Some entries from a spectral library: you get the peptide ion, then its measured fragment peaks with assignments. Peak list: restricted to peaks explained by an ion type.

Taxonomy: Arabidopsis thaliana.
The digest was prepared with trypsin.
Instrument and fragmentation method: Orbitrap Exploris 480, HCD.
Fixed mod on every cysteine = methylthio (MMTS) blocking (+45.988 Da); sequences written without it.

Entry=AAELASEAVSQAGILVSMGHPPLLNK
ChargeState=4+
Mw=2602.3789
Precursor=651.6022
* 129.103 -> 24.1 [y1-H2O]
* 143.082 -> 46.0 [b2]
* 143.119 -> 10.9 [internal-AV-CO]
* 147.114 -> 9.3 [y1]
* 159.077 -> 9.7 [internal-AS]
* 171.114 -> 9.5 [internal-AV]
* 199.181 -> 14.3 [internal-IL-CO]
* 201.087 -> 10.7 [internal-AE]
* 216.099 -> 23.7 [internal-SQ]
* 217.082 -> 8.1 [internal-SE]
* 227.176 -> 11.1 [internal-IL]
* 242.151 -> 11.4 [internal-AGI]
* 258.146 -> 23.1 [internal-AVS]
* 261.156 -> 17.6 [y2]
* 272.125 -> 49.7 [b3]
* 284.198 -> 15.8 [internal-GIL]
* 287.136 -> 10.0 [internal-SQA]
* 288.120 -> 23.8 [internal-ASE]
* 314.171 -> 11.1 [internal-AEL]
* 355.235 -> 8.2 [internal-AGIL]
* 385.210 -> 15.7 [b4]
* 428.250 -> 9.5 [a5]
* 456.248 -> 10.3 [b5]
* 547.298 -> 17.4 [y10 2+]
* 584.383 -> 8.4 [y5]
* 596.831 -> 23.4 [y11 2+]
* 653.373 -> 21.5 [y12 2+]
* 653.875 -> 21.9 [y12 2+ M+1]
* 654.308 -> 16.3 [b7-H2O]
* 672.321 -> 13.2 [b7]
* 681.431 -> 100.0 [y6]
* 709.917 -> 12.2 [y13 2+]
* 725.353 -> 11.6 [b8-H2O]
* 738.427 -> 35.1 [y14 2+]
* 743.355 -> 28.4 [b8]
* 773.943 -> 23.2 [y15 2+]
* 829.457 -> 8.2 [y16-NH3 2+]
* 842.428 -> 9.3 [b9]
* 875.516 -> 20.6 [y8]
* 881.488 -> 14.7 [y17 2+]
* 881.994 -> 18.5 [y17 2+ M+1]
* 1006.556 -> 9.8 [y9]
* 1093.588 -> 53.9 [y10]
* 1192.651 -> 27.5 [y11]
* 1305.731 -> 26.2 [y12]
P(correct): 99%

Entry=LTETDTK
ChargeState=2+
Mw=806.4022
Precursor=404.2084
* 129.102 -> 26.1 [y1-H2O]
* 130.087 -> 10.6 [y1-NH3]
* 147.113 -> 20.3 [y1]
* 187.145 -> 38.0 [a2]
* 189.088 -> 5.4 [internal-TD-CO]
* 197.129 -> 8.6 [b2-H2O]
* 203.104 -> 7.4 [internal-TE-CO]
* 215.140 -> 12.4 [b2]
* 217.083 -> 6.0 [internal-TD]
* 230.151 -> 12.2 [y2-H2O]
* 231.098 -> 18.2 [internal-TE]
* 248.161 -> 61.8 [y2]
* 345.179 -> 4.0 [y3-H2O]
* 347.670 -> 3.3 [y6 2+]
* 363.189 -> 13.3 [y3]
* 447.175 -> 6.4 [internal-TETD]
* 464.236 -> 30.7 [y4]
* 575.268 -> 23.7 [y5-H2O]
* 593.279 -> 46.1 [y5]
* 676.318 -> 7.9 [y6-H2O]
* 694.327 -> 100.0 [y6]
P(correct): 99%

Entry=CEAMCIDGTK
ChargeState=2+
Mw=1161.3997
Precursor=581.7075
* 122.010 -> 23.2 [a1]
* 129.103 -> 28.8 [y1-H2O]
* 130.087 -> 12.1 [y1-NH3]
* 147.113 -> 26.2 [y1]
* 159.077 -> 4.1 [internal-GT]
* 175.091 -> 7.9 [internal-AM-CO]
* 201.125 -> 6.3 [internal-ID-CO]
* 203.086 -> 7.6 [internal-AM]
* 229.119 -> 4.9 [internal-ID]
* 248.162 -> 6.8 [y2]
* 251.053 -> 100.0 [a2]
* 279.048 -> 77.4 [b2]
* 281.045 -> 4.5 [internal-MC]
* 305.183 -> 38.6 [y3]
* 350.085 -> 18.9 [b3]
* 352.083 -> 10.5 [internal-AMC]
* 402.200 -> 4.1 [y4-H2O]
* 420.211 -> 20.8 [y4]
* 533.294 -> 13.2 [y5]
* 664.278 -> 4.5 [y6-H2O]
* 682.292 -> 52.4 [y6]
* 813.333 -> 32.2 [y7]
* 884.371 -> 62.0 [y8]
P(correct): 99%